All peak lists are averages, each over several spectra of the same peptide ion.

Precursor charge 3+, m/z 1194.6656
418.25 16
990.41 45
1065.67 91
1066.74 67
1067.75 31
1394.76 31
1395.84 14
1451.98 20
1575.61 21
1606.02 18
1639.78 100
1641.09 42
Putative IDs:
#1 [iTRAQ8plex]-LSLYTALGGIRPSAC[Carbamidomethyl]LPITIDVGTNNEK[iTRAQ8plex] (prob. 60%)
Assignments: 418.25 b1 | 1065.67 y7 | 1394.76 y10 | 1395.84 y10 M+1 | 1606.02 a13

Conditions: The sample derives from Arabidopsis thaliana. Precursor fragmentation: CID. Low-resolution MS/MS; allow 0.5 m/z on fragment masses.